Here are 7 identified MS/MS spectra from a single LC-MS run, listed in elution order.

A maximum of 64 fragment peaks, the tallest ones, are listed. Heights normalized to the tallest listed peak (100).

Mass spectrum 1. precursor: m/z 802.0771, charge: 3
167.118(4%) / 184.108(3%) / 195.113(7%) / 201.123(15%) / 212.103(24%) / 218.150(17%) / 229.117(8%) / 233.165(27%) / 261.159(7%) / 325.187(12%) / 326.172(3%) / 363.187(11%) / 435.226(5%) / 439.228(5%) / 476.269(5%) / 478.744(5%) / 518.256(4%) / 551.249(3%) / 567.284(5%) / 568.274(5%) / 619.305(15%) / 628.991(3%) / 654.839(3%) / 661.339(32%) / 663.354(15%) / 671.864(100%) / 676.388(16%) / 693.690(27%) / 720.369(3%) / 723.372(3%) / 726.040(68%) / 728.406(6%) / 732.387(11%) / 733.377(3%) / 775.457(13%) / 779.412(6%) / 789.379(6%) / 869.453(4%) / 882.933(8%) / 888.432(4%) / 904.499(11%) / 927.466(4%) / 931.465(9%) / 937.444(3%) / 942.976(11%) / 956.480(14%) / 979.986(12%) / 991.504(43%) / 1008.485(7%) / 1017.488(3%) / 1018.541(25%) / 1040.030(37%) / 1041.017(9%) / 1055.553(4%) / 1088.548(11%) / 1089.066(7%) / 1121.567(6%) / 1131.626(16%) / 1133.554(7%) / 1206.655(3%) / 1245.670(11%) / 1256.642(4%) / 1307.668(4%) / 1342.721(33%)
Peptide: DLPPPPATTSMGALVSHITGGADAK
Certainty: 90%
Formula: C104H170N28O35S
Monoisotopic mass: 2403.2104 Da
Explained intensity: 37%
Organism: Paracoccus denitrificans
Order taken from the database: D1-L2, P6-L14, G20-D23, A24-K25
Annotation:
167.118(4%) <unassigned> / 184.108(3%) <unassigned> / 195.113(7%) <unassigned> / 201.123(15%) <a2> / 212.103(24%) <unassigned> / 218.150(17%) <y2> / 229.117(8%) <b2> / 233.165(27%) <unassigned> / 261.159(7%) <unassigned> / 325.187(12%) <unassigned> / 326.172(3%) <b3> / 363.187(11%) <unassigned> / 435.226(5%) <y9^2> / 439.228(5%) <SHIT internal> / 476.269(5%) <unassigned> / 478.744(5%) <y10^2> / 518.256(4%) <y6> / 551.249(3%) <unassigned> / 567.284(5%) <unassigned> / 568.274(5%) <unassigned> / 619.305(15%) <y7> / 628.991(3%) <unassigned> / 654.839(3%) <unassigned> / 661.339(32%) <unassigned> / 663.354(15%) <unassigned> / 671.864(100%) <unassigned> / 676.388(16%) <unassigned> / 693.690(27%) <y22^3> / 720.369(3%) <unassigned> / 723.372(3%) <unassigned> / 726.040(68%) <y23^3> / 728.406(6%) <unassigned> / 732.387(11%) <y8> / 733.377(3%) <unassigned> / 775.457(13%) <unassigned> / 779.412(6%) <unassigned> / 789.379(6%) <unassigned> / 869.453(4%) <y9> / 882.933(8%) <unassigned> / 888.432(4%) <unassigned> / 904.499(11%) <unassigned> / 927.466(4%) <unassigned> / 931.465(9%) <unassigned> / 937.444(3%) <unassigned> / 942.976(11%) <y20^2> / 956.480(14%) <y10> / 979.986(12%) <unassigned> / 991.504(43%) <y21^2> / 1008.485(7%) <unassigned> / 1017.488(3%) <unassigned> / 1018.541(25%) <unassigned> / 1040.030(37%) <y22^2> / 1041.017(9%) <unassigned> / 1055.553(4%) <y11> / 1088.548(11%) <y23^2> / 1089.066(7%) <unassigned> / 1121.567(6%) <unassigned> / 1131.626(16%) <unassigned> / 1133.554(7%) <unassigned> / 1206.655(3%) <unassigned> / 1245.670(11%) <unassigned> / 1256.642(4%) <unassigned> / 1307.668(4%) <unassigned> / 1342.721(33%) <unassigned>
Apparently also in the isolation window: FLPNLNEVSLLSEK (2+, m/z 801.94): b2 261.16, y3 363.19, y4 476.27, y6 676.39, y7 775.46, y8 904.50, y9 1018.54, y10 1131.63, y11 1245.67, y12 1342.72

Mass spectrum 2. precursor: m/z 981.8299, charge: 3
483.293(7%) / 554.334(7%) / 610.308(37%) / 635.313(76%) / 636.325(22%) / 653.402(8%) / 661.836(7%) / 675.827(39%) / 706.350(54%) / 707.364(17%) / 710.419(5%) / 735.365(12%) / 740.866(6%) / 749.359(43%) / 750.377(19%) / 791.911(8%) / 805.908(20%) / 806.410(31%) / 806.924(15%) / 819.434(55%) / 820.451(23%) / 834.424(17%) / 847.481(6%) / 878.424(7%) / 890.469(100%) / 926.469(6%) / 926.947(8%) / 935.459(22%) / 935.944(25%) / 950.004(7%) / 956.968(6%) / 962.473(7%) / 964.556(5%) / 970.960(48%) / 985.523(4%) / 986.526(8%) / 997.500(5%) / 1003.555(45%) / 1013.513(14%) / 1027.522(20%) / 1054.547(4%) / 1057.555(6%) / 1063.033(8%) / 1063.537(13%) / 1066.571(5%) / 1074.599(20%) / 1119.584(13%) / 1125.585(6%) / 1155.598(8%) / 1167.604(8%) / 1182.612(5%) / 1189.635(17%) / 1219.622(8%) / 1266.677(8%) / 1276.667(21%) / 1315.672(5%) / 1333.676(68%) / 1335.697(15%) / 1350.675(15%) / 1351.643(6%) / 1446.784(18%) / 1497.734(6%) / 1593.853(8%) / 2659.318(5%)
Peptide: KGSPLAVGHGEGEMFLGSDAIALAPFTDR
Certainty: 99%
Formula: C130H203N35O41S
Monoisotopic mass: 2942.4596 Da
Explained intensity: 74%
Organism: Paracoccus denitrificans
Order taken from the database: K1-L5, G10-E13, P25-R29
Annotation:
483.293(7%) <b5> / 554.334(7%) <b6> / 610.308(37%) <b13^2> / 635.313(76%) <y5> / 636.325(22%) <unassigned> / 653.402(8%) <b7> / 661.836(7%) <unassigned> / 675.827(39%) <b14^2> / 706.350(54%) <y6> / 707.364(17%) <unassigned> / 710.419(5%) <b8> / 735.365(12%) <unassigned> / 740.866(6%) <unassigned> / 749.359(43%) <b15^2> / 750.377(19%) <unassigned> / 791.911(8%) <unassigned> / 805.908(20%) <b16^2> / 806.410(31%) <b16^2 13C> / 806.924(15%) <unassigned> / 819.434(55%) <y7> / 820.451(23%) <unassigned> / 834.424(17%) <b17^2> / 847.481(6%) <b9> / 878.424(7%) <unassigned> / 890.469(100%) <y8> / 926.469(6%) <unassigned> / 926.947(8%) <b19-NH3^2> / 935.459(22%) <b19^2> / 935.944(25%) <unassigned> / 950.004(7%) <unassigned> / 956.968(6%) <unassigned> / 962.473(7%) <unassigned> / 964.556(5%) <unassigned> / 970.960(48%) <b20^2> / 985.523(4%) <unassigned> / 986.526(8%) <y9-NH3> / 997.500(5%) <unassigned> / 1003.555(45%) <y9> / 1013.513(14%) <unassigned> / 1027.522(20%) <b21^2> / 1054.547(4%) <unassigned> / 1057.555(6%) <y10-NH3> / 1063.033(8%) <b22^2> / 1063.537(13%) <b22^2 13C> / 1066.571(5%) <unassigned> / 1074.599(20%) <y10> / 1119.584(13%) <b23^2> / 1125.585(6%) <unassigned> / 1155.598(8%) <unassigned> / 1167.604(8%) <unassigned> / 1182.612(5%) <unassigned> / 1189.635(17%) <y11> / 1219.622(8%) <b13> / 1266.677(8%) <unassigned> / 1276.667(21%) <y12> / 1315.672(5%) <y13-H2O> / 1333.676(68%) <y13> / 1335.697(15%) <unassigned> / 1350.675(15%) <unassigned> / 1351.643(6%) <unassigned> / 1446.784(18%) <y14> / 1497.734(6%) <b15> / 1593.853(8%) <y15> / 2659.318(5%) <unassigned>

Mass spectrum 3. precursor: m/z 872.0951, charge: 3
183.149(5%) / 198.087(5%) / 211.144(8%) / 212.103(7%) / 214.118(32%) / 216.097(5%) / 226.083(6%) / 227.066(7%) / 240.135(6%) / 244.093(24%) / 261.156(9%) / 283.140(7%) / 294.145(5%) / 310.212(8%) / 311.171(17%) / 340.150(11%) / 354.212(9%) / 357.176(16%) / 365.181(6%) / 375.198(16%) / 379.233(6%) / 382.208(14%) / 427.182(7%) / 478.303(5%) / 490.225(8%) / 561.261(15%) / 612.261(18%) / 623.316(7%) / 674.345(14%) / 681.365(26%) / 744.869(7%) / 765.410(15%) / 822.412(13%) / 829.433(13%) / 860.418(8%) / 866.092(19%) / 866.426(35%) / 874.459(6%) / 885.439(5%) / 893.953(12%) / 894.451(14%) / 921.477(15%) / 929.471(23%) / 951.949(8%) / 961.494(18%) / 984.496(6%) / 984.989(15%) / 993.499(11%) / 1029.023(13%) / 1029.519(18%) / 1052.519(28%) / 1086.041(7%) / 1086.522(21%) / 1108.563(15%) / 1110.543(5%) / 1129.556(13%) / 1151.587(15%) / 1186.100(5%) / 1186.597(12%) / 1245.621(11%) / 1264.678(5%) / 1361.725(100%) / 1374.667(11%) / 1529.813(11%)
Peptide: QDLSNAQAEGLIEHFSTVIADNGGK
Certainty: 99%
Formula: C111H176N32O41
Monoisotopic mass: 2613.2671 Da
Explained intensity: 52%
Organism: Paracoccus denitrificans
Order taken from the database: Q1-D2, G10-I12, T17-V18, G23-K25
Annotation:
183.149(5%) <unassigned> / 198.087(5%) <unassigned> / 211.144(8%) <unassigned> / 212.103(7%) <unassigned> / 214.118(32%) <unassigned> / 216.097(5%) <a2> / 226.083(6%) <b2-H2O> / 227.066(7%) <b2-NH3> / 240.135(6%) <unassigned> / 244.093(24%) <b2> / 261.156(9%) <y3> / 283.140(7%) <unassigned> / 294.145(5%) <unassigned> / 310.212(8%) <unassigned> / 311.171(17%) <unassigned> / 340.150(11%) <b3-NH3> / 354.212(9%) <unassigned> / 357.176(16%) <b3> / 365.181(6%) <unassigned> / 375.198(16%) <y4> / 379.233(6%) <unassigned> / 382.208(14%) <unassigned> / 427.182(7%) <b4-NH3> / 478.303(5%) <unassigned> / 490.225(8%) <y5> / 561.261(15%) <y6> / 612.261(18%) <b6-NH3> / 623.316(7%) <y12^2> / 674.345(14%) <y7> / 681.365(26%) <unassigned> / 744.869(7%) <unassigned> / 765.410(15%) <unassigned> / 822.412(13%) <unassigned> / 829.433(13%) <y16^2> / 860.418(8%) <unassigned> / 866.092(19%) <parent-H2O^3> / 866.426(35%) <parent-NH3^3> / 874.459(6%) <y9> / 885.439(5%) <y17-NH3^2> / 893.953(12%) <y17^2> / 894.451(14%) <y17^2 13C> / 921.477(15%) <unassigned> / 929.471(23%) <y18^2> / 951.949(8%) <unassigned> / 961.494(18%) <y10> / 984.496(6%) <y19-H2O^2> / 984.989(15%) <y19-NH3^2> / 993.499(11%) <y19^2> / 1029.023(13%) <y20^2> / 1029.519(18%) <y20^2 13C> / 1052.519(28%) <unassigned> / 1086.041(7%) <y21^2> / 1086.522(21%) <unassigned> / 1108.563(15%) <y11> / 1110.543(5%) <unassigned> / 1129.556(13%) <y22^2> / 1151.587(15%) <unassigned> / 1186.100(5%) <y23^2> / 1186.597(12%) <y23^2 13C> / 1245.621(11%) <y12> / 1264.678(5%) <unassigned> / 1361.725(100%) <unassigned> / 1374.667(11%) <y13> / 1529.813(11%) <unassigned>

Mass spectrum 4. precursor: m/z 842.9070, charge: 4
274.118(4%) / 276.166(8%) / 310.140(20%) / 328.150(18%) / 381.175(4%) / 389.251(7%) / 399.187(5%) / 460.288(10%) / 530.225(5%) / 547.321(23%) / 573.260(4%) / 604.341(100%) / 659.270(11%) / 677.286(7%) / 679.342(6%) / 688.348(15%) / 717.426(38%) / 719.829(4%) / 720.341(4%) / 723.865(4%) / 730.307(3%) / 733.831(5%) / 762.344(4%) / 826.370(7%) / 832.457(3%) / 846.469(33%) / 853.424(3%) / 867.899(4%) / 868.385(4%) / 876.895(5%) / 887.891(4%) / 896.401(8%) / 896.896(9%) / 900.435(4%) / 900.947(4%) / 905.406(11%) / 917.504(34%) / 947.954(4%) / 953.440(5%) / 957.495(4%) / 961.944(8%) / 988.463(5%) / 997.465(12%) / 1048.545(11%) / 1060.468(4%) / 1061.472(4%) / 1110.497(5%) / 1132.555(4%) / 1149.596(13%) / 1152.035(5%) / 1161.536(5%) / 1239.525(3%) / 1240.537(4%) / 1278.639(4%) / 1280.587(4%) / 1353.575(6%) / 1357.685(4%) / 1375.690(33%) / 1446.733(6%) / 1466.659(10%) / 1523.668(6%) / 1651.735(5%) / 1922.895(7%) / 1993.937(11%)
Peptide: WSGIEAEHAEENLGQTGIAPETMAEIGSALTR
Certainty: 99%
Formula: C143H226N40O52S
Monoisotopic mass: 3367.5990 Da
Explained intensity: 91%
Organism: Paracoccus denitrificans
Order taken from the database: W1-S2, G3-E5, A6-E10, T31-R32
Annotation:
274.118(4%) <b2> / 276.166(8%) <y2> / 310.140(20%) <PET-H2O internal> / 328.150(18%) <PET internal> / 381.175(4%) <unassigned> / 389.251(7%) <y3> / 399.187(5%) <APET internal> / 460.288(10%) <y4> / 530.225(5%) <PETMA internal> / 547.321(23%) <y5> / 573.260(4%) <b5> / 604.341(100%) <y6> / 659.270(11%) <PETMAE internal> / 677.286(7%) <b12^2> / 679.342(6%) <y13-H2O^2> / 688.348(15%) <y13^2> / 717.426(38%) <y7> / 719.829(4%) <unassigned> / 720.341(4%) <unassigned> / 723.865(4%) <y14^2> / 730.307(3%) <unassigned> / 733.831(5%) <b13^2> / 762.344(4%) <b14^2> / 826.370(7%) <b15^2> / 832.457(3%) <unassigned> / 846.469(33%) <y8> / 853.424(3%) <unassigned> / 867.899(4%) <b16-H2O^2> / 868.385(4%) <b16-NH3^2> / 876.895(5%) <b16^2> / 887.891(4%) <unassigned> / 896.401(8%) <b17-H2O^2> / 896.896(9%) <b17-NH3^2> / 900.435(4%) <unassigned> / 900.947(4%) <unassigned> / 905.406(11%) <b17^2> / 917.504(34%) <y9> / 947.954(4%) <unassigned> / 953.440(5%) <b18-NH3^2> / 957.495(4%) <unassigned> / 961.944(8%) <b18^2> / 988.463(5%) <b19-H2O^2> / 997.465(12%) <b19^2> / 1048.545(11%) <y10> / 1060.468(4%) <unassigned> / 1061.472(4%) <unassigned> / 1110.497(5%) <b10> / 1132.555(4%) <y11-NH3> / 1149.596(13%) <y11> / 1152.035(5%) <b22-H2O^2> / 1161.536(5%) <unassigned> / 1239.525(3%) <b11> / 1240.537(4%) <b11 13C> / 1278.639(4%) <y12> / 1280.587(4%) <unassigned> / 1353.575(6%) <b12> / 1357.685(4%) <y13-H2O> / 1375.690(33%) <y13> / 1446.733(6%) <y14> / 1466.659(10%) <b13> / 1523.668(6%) <b14> / 1651.735(5%) <b15> / 1922.895(7%) <b18> / 1993.937(11%) <b19>

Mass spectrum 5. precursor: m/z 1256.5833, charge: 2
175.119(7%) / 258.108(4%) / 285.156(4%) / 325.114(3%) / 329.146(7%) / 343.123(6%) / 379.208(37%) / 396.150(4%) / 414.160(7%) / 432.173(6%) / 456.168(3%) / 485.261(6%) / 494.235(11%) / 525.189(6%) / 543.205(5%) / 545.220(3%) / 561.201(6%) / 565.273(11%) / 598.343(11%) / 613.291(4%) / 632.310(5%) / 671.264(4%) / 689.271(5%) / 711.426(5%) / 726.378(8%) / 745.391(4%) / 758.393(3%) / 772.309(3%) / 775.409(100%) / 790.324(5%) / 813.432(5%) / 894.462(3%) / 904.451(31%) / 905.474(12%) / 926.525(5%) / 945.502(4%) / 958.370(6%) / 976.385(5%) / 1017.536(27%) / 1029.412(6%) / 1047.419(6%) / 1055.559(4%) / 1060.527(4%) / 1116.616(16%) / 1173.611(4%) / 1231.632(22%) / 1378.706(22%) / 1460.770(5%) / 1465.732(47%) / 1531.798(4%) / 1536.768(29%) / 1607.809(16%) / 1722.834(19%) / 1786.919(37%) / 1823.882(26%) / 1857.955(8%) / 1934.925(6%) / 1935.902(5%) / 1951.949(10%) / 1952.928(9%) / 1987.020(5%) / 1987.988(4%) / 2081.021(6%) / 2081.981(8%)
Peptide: GDSTAEQTDAASFDVLEPLADGFR
Certainty: 90%
Formula: C107H162N28O42
Monoisotopic mass: 2511.1401 Da
Explained intensity: 69%
Organism: Paracoccus denitrificans
Order taken from the database: G1-A5, D14-V15, P18-L19, G22-F23
Annotation:
175.119(7%) <y1> / 258.108(4%) <EQ internal> / 285.156(4%) <unassigned> / 325.114(3%) <unassigned> / 329.146(7%) <AEQ internal> / 343.123(6%) <b4-H2O> / 379.208(37%) <y3> / 396.150(4%) <unassigned> / 414.160(7%) <b5-H2O> / 432.173(6%) <b5> / 456.168(3%) <unassigned> / 485.261(6%) <unassigned> / 494.235(11%) <y4> / 525.189(6%) <unassigned> / 543.205(5%) <b6-H2O> / 545.220(3%) <unassigned> / 561.201(6%) <unassigned> / 565.273(11%) <y5> / 598.343(11%) <unassigned> / 613.291(4%) <unassigned> / 632.310(5%) <unassigned> / 671.264(4%) <b7-H2O> / 689.271(5%) <b7> / 711.426(5%) <unassigned> / 726.378(8%) <unassigned> / 745.391(4%) <unassigned> / 758.393(3%) <unassigned> / 772.309(3%) <b8-H2O> / 775.409(100%) <y7> / 790.324(5%) <b8> / 813.432(5%) <unassigned> / 894.462(3%) <unassigned> / 904.451(31%) <y8> / 905.474(12%) <unassigned> / 926.525(5%) <unassigned> / 945.502(4%) <unassigned> / 958.370(6%) <b10-H2O> / 976.385(5%) <b10> / 1017.536(27%) <y9> / 1029.412(6%) <b11-H2O> / 1047.419(6%) <b11> / 1055.559(4%) <unassigned> / 1060.527(4%) <unassigned> / 1116.616(16%) <unassigned> / 1173.611(4%) <unassigned> / 1231.632(22%) <y11> / 1378.706(22%) <y12> / 1460.770(5%) <unassigned> / 1465.732(47%) <y13> / 1531.798(4%) <unassigned> / 1536.768(29%) <y14> / 1607.809(16%) <y15> / 1722.834(19%) <y16> / 1786.919(37%) <unassigned> / 1823.882(26%) <y17> / 1857.955(8%) <unassigned> / 1934.925(6%) <y18-NH3> / 1935.902(5%) <unassigned> / 1951.949(10%) <y18> / 1952.928(9%) <unassigned> / 1987.020(5%) <unassigned> / 1987.988(4%) <unassigned> / 2081.021(6%) <unassigned> / 2081.981(8%) <unassigned>

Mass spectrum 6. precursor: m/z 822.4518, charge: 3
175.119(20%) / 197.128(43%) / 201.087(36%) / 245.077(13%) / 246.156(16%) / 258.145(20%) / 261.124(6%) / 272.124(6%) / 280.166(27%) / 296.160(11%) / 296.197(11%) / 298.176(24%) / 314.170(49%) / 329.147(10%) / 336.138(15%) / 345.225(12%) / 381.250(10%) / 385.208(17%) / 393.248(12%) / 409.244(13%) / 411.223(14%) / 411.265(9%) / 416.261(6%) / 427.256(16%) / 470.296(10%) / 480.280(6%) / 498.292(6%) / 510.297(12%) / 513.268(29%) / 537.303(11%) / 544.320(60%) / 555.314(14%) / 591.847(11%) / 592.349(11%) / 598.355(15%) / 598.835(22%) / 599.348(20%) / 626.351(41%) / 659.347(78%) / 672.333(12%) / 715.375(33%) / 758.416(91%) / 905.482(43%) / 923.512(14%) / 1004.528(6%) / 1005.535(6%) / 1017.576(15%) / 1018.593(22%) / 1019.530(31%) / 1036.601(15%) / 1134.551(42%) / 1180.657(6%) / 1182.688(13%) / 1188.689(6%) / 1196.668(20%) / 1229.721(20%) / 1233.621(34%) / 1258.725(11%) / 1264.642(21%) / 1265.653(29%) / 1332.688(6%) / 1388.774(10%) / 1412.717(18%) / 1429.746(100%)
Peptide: EALLAGAPVTLPVVDNFVDGAAVAR
Certainty: 99%
Formula: C111H181N29O34
Monoisotopic mass: 2464.3326 Da
Explained intensity: 73%
Organism: Paracoccus denitrificans
Order taken from the database: E1-A2, P8-T10, G20-A21
Annotation:
175.119(20%) <y1> / 197.128(43%) <PV internal> / 201.087(36%) <b2> / 245.077(13%) <unassigned> / 246.156(16%) <y2> / 258.145(20%) <unassigned> / 261.124(6%) <unassigned> / 272.124(6%) <VDG internal> / 280.166(27%) <PVT-H2O internal> / 296.160(11%) <b3-H2O> / 296.197(11%) <PVV internal> / 298.176(24%) <PVT internal> / 314.170(49%) <b3> / 329.147(10%) <VDN internal> / 336.138(15%) <unassigned> / 345.225(12%) <y3> / 381.250(10%) <unassigned> / 385.208(17%) <unassigned> / 393.248(12%) <unassigned> / 409.244(13%) <b4-H2O> / 411.223(14%) <PVVD internal> / 411.265(9%) <unassigned> / 416.261(6%) <y4> / 427.256(16%) <b4> / 470.296(10%) <a5> / 480.280(6%) <b5-H2O> / 498.292(6%) <b5> / 510.297(12%) <unassigned> / 513.268(29%) <unassigned> / 537.303(11%) <b6-H2O> / 544.320(60%) <y6> / 555.314(14%) <b6> / 591.847(11%) <unassigned> / 592.349(11%) <unassigned> / 598.355(15%) <a7> / 598.835(22%) <unassigned> / 599.348(20%) <unassigned> / 626.351(41%) <b7> / 659.347(78%) <y7> / 672.333(12%) <PVVDNF internal> / 715.375(33%) <y14^2> / 758.416(91%) <y8> / 905.482(43%) <y9> / 923.512(14%) <b10> / 1004.528(6%) <unassigned> / 1005.535(6%) <unassigned> / 1017.576(15%) <unassigned> / 1018.593(22%) <b11-H2O> / 1019.530(31%) <y10> / 1036.601(15%) <b11> / 1134.551(42%) <y11> / 1180.657(6%) <unassigned> / 1182.688(13%) <unassigned> / 1188.689(6%) <unassigned> / 1196.668(20%) <unassigned> / 1229.721(20%) <unassigned> / 1233.621(34%) <y12> / 1258.725(11%) <unassigned> / 1264.642(21%) <unassigned> / 1265.653(29%) <unassigned> / 1332.688(6%) <y13> / 1388.774(10%) <unassigned> / 1412.717(18%) <y14-NH3> / 1429.746(100%) <y14>

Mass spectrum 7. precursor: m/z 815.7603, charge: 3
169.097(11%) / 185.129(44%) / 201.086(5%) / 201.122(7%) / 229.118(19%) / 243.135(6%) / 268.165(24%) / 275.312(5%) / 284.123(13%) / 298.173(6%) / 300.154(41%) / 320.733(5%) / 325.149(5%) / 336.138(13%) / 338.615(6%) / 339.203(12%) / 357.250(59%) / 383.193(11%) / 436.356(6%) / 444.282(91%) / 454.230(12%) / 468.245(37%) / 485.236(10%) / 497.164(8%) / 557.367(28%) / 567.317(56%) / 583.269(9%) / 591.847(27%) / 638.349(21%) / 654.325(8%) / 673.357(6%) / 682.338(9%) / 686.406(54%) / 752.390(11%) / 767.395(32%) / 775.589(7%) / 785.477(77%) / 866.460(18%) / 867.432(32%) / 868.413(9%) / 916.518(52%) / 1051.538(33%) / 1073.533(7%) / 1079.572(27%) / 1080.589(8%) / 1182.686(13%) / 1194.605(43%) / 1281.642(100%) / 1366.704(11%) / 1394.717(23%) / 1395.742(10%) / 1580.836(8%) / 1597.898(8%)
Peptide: AIDPAVAEVNALSDYMVEISPIK
Certainty: 99%
Formula: C109H177N25O36S
Monoisotopic mass: 2444.2509 Da
Explained intensity: 79%
Organism: Paracoccus denitrificans
Order taken from the database: A1-I2, P4-A5, N10-A11, P21-K23
Annotation:
169.097(11%) <PA internal> / 185.129(44%) <b2> / 201.086(5%) <AE internal> / 201.122(7%) <LS internal> / 229.118(19%) <ID internal> / 243.135(6%) <EI internal> / 268.165(24%) <PAV internal> / 275.312(5%) <unassigned> / 284.123(13%) <DPA internal> / 298.173(6%) <unassigned> / 300.154(41%) <b3> / 320.733(5%) <unassigned> / 325.149(5%) <unassigned> / 336.138(13%) <unassigned> / 338.615(6%) <unassigned> / 339.203(12%) <PAVA internal> / 357.250(59%) <y3> / 383.193(11%) <DPAV internal> / 436.356(6%) <unassigned> / 444.282(91%) <y4> / 454.230(12%) <unassigned> / 468.245(37%) <b5> / 485.236(10%) <unassigned> / 497.164(8%) <unassigned> / 557.367(28%) <y5> / 567.317(56%) <b6> / 583.269(9%) <unassigned> / 591.847(27%) <unassigned> / 638.349(21%) <b7> / 654.325(8%) <unassigned> / 673.357(6%) <unassigned> / 682.338(9%) <unassigned> / 686.406(54%) <y6> / 752.390(11%) <unassigned> / 767.395(32%) <b8> / 775.589(7%) <unassigned> / 785.477(77%) <y7> / 866.460(18%) <b9> / 867.432(32%) <unassigned> / 868.413(9%) <unassigned> / 916.518(52%) <y8> / 1051.538(33%) <b11> / 1073.533(7%) <unassigned> / 1079.572(27%) <y9> / 1080.589(8%) <unassigned> / 1182.686(13%) <unassigned> / 1194.605(43%) <y10> / 1281.642(100%) <y11> / 1366.704(11%) <unassigned> / 1394.717(23%) <y12> / 1395.742(10%) <unassigned> / 1580.836(8%) <unassigned> / 1597.898(8%) <unassigned>

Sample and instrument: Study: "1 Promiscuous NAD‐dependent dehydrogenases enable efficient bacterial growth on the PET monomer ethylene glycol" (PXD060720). In terms of species, the sample is from Paracoccus denitrificans SD1. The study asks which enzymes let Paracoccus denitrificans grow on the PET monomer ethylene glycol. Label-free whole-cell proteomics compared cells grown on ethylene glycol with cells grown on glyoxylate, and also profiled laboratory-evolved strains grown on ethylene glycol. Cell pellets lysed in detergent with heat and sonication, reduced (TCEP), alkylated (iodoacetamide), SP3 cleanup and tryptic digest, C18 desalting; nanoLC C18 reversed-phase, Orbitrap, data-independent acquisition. The digestion used trypsin. MS instrument: Orbitrap Exploris 480 | fragmentation: HCD.